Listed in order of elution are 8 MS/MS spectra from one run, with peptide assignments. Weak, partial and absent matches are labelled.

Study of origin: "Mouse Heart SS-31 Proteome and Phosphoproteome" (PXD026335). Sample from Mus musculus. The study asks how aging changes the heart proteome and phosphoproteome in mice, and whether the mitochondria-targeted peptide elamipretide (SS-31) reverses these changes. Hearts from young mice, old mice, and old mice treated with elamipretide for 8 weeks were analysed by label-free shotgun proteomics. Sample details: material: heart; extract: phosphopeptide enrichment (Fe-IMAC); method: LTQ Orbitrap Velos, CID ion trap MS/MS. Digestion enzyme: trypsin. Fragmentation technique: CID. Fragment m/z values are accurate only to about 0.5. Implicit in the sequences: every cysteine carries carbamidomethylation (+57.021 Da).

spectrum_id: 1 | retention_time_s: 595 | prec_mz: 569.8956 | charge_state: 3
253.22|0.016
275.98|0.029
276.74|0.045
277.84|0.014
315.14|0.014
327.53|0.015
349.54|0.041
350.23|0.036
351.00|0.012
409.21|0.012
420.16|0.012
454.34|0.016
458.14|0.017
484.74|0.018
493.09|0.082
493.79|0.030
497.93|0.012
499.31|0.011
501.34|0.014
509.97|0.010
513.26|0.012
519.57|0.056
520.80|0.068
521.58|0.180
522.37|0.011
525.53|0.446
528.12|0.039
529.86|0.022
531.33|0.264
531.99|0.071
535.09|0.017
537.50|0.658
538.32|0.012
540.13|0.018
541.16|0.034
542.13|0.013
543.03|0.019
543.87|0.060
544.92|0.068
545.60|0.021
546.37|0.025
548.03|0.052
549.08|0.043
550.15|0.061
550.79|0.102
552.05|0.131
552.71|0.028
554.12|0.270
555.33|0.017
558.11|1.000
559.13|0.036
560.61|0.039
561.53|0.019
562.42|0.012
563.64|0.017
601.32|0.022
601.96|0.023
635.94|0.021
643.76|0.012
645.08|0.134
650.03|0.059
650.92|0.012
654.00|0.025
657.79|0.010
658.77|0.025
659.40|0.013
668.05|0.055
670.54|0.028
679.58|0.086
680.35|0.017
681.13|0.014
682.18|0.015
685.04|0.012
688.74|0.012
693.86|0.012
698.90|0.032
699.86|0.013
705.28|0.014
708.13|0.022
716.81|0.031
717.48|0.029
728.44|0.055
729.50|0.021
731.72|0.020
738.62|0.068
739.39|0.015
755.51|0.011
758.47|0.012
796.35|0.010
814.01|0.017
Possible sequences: unidentified

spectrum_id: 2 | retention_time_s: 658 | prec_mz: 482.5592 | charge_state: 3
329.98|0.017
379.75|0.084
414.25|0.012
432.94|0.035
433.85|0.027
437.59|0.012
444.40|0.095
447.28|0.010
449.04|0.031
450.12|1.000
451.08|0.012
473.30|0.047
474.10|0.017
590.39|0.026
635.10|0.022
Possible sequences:
  RLNHS(ph)PPQSSSR, probability 0.50
Annotation:
mz,ion
379.75,y7 2+
432.94,b7-H2O 2+
450.12,precursor-H3PO4 3+
590.39,b5-H3PO4

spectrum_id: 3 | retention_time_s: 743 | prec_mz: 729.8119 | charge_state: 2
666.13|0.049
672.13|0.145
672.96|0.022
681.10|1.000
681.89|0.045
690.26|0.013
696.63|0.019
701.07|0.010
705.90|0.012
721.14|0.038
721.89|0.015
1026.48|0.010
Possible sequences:
  LVTGDRNNSS(ph)CR, probability 0.25
  LVTGDRNNS(ph)SCR, probability 0.20
  LVT(ph)GDRNNSSCR, probability 0.10
Annotation (top candidate):
mz,ion
681.10,precursor-H3PO4 2+
1026.48,b10-H3PO4

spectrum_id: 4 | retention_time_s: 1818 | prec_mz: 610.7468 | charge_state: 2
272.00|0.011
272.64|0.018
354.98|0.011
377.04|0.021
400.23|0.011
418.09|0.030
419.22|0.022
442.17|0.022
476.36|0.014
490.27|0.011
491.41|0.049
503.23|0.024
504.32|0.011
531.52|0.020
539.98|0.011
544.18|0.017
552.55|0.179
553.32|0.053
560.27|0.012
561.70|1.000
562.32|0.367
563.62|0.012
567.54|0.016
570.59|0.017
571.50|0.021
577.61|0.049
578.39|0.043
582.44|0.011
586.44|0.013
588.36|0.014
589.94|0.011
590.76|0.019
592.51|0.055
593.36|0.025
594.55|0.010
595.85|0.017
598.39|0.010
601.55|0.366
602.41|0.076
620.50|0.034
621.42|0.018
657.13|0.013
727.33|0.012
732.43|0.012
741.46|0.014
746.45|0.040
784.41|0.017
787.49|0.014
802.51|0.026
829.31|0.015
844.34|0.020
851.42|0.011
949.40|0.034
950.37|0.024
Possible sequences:
  (pyro)-QQHGS(ph)GSGFPR, probability 0.75
  (pyro)-QQHGSGS(ph)GFPR, probability 0.20
Annotation (top candidate):
mz,ion
377.04,b3
491.41,y9 2+
503.23,b5-H3PO4
504.32,b5-H3PO4 iso1
560.27,b6-H3PO4
561.70,precursor-H3PO4 2+
601.55,precursor-H2O 2+
620.50,y6
621.42,y6 iso1
746.45,y8-H3PO4
802.51,b8
844.34,y8
851.42,b9-H3PO4
949.40,b9
950.37,b9 iso1

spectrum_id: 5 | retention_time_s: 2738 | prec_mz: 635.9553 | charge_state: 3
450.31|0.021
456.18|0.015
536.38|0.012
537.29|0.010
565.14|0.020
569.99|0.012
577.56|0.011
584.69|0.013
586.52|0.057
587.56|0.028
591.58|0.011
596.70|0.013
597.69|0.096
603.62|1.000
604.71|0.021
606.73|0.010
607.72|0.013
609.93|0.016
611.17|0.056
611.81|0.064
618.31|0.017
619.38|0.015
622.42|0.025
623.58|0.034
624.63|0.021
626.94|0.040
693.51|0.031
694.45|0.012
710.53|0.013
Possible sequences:
  SLERPSS(ph)SASMAGDFRK, probability 0.30
  SLERPSSS(ph)ASMAGDFRK, probability 0.25
  SLERPS(ph)SSASMAGDFRK, probability 0.15
  SLERPSSSAS(ph)MAGDFRK, probability 0.10
Annotation (top candidate):
mz,ion
450.31,y3
603.62,precursor-H3PO4 3+
693.51,y6
694.45,y6 iso1

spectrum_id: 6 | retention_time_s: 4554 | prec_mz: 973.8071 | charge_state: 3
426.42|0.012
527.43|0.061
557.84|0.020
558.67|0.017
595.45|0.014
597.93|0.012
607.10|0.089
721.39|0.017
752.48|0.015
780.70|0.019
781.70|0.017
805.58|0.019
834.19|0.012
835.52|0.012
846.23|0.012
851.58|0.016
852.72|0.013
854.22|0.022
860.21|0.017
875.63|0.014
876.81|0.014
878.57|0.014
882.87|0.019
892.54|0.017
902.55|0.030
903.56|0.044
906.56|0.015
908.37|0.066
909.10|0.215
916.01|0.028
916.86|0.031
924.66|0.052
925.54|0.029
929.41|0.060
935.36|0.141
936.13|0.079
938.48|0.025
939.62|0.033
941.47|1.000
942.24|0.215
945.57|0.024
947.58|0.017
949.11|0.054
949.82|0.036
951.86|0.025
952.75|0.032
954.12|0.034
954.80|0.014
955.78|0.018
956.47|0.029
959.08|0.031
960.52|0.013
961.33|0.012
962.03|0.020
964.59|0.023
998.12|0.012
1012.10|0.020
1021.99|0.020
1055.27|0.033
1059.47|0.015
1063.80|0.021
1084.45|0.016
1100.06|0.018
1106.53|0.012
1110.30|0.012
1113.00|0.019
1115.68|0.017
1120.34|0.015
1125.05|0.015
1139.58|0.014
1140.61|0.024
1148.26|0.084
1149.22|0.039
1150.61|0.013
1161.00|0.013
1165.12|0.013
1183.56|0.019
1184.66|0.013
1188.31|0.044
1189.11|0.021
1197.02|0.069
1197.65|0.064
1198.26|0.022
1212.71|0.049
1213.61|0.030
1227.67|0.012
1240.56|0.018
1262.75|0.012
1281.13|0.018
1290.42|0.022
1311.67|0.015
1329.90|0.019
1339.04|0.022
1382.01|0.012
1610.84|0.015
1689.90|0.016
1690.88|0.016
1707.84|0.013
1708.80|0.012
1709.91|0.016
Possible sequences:
  RLQES(ph)PSLSALSETQPPS(ph)PARPSVPK, probability 0.60
  RLQESPS(ph)LSALSETQPPS(ph)PARPSVPK, probability 0.15
  RLQESPSLSALS(ph)ETQPPS(ph)PARPSVPK, probability 0.10
  RLQESPSLS(ph)ALSETQPPS(ph)PARPSVPK, probability 0.05
Annotation (top candidate):
mz,ion
557.84,y11-H3PO4 2+
607.10,y11 2+
854.22,b16-H3PO4 2+
902.55,b17-H3PO4 2+
941.47,precursor-H3PO4 3+
951.86,b17 2+
1148.26,b21-H3PO4 2+ or y22-H3PO4 2+

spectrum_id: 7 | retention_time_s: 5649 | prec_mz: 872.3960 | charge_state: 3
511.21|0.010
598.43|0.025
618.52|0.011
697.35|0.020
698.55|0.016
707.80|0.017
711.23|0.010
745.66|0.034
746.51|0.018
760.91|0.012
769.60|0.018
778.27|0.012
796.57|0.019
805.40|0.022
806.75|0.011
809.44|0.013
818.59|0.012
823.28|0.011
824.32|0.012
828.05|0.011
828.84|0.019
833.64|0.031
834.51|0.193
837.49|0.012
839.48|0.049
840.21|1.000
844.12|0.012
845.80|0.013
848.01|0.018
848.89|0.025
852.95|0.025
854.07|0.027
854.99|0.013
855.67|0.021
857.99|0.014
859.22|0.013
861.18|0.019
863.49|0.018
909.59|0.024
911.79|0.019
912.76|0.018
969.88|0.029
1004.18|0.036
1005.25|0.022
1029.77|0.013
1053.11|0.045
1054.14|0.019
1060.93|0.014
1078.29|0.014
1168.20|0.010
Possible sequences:
  (pyro)-QGDNIS(ph)DDEDEVRVALVVHSGAAR, probability 0.99
Modified residues: cyclisation to pyroglutamate on the N-terminus and phosphorylation on S6
Formula: C104H168N33O44P
Monoisotopic mass: 2614.1661 Da
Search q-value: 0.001
Annotation:
mz,ion
598.43,y6
745.66,y21-H3PO4 3+
840.21,precursor-H3PO4 3+
854.07,b15 2+
909.59,y9
969.88,y18 2+
1004.18,y19-H3PO4 2+
1053.11,y19 2+

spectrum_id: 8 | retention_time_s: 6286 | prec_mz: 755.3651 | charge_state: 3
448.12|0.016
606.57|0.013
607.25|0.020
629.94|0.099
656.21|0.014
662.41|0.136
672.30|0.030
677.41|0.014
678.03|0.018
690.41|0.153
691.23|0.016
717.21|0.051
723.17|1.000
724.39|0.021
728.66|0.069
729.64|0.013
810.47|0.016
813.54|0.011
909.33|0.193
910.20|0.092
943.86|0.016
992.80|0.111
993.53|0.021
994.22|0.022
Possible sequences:
  S(ph)LS(ph)PTYIELMRPVSELIR, probability 0.90
Modified residues: phosphorylation on S1 and phosphorylation on S3
Formula: C94H160N24O34P2S
Monoisotopic mass: 2263.0725 Da
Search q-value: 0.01
Annotation:
mz,ion
607.25,y10 2+
662.41,y16 3+
672.30,y11 2+
717.21,b11-H2O 2+
723.17,precursor-H3PO4 3+
728.66,y12 2+
909.33,y15 2+
992.80,y16 2+